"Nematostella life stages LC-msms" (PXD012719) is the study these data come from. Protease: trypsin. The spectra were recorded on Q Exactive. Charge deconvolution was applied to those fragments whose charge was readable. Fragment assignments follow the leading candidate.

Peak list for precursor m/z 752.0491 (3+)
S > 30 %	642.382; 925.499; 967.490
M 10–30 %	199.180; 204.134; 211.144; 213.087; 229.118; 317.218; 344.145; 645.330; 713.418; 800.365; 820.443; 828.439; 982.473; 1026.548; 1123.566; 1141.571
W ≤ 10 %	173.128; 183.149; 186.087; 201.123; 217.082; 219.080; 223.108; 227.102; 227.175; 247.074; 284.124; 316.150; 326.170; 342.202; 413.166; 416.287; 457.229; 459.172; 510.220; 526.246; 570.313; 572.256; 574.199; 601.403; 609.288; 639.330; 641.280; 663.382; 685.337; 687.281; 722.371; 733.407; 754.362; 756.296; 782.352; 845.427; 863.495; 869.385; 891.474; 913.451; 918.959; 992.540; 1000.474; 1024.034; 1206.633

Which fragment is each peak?
204.134 is y2 +GK; 317.218 is y3 +L; 416.287 is y4 +V; 642.382 is y6 +PE; 713.418 is y7 +A; 828.439 is y8 +D; 925.499 is y9 +P; 1026.548 is y10 +T; 1141.571 is y11 +D; 227.175 is b2 +LL; 342.202 is b3 +D; 457.229 is b4 +D; 570.313 is b5 +L; 685.337 is b6 +D; 800.365 is b7 +D; 913.451 is b8 +L; 1000.474 is b9 +S; 1123.566 is y11-H2O; 782.352 is b7-H2O; 982.473 is b9-H2O; 199.180 is a2; 173.128 is int. LS-CO; 201.123 is int. LS; 213.087 is int. PD; 217.082 is int. DT; 227.102 is int. PE; 229.118 is int. LD; 284.124 is int. PDA; 316.150 is int. DLS; 326.170 is int. PEV; 344.145 is int. LDD; 413.166 is int. DAPE; 459.172 is int. DDLD; 510.220 is int. PDAPE; 609.288 is int. PDAPEV

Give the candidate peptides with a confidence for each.
LLDDLDDLSLDTPDAPEVLGK
Est. probability: 0.99
Other possibilities: none close

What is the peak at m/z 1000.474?
Identity of m/z 1000.474: b9 - the first 9 residues (LLDDLDDLS), charge 1+.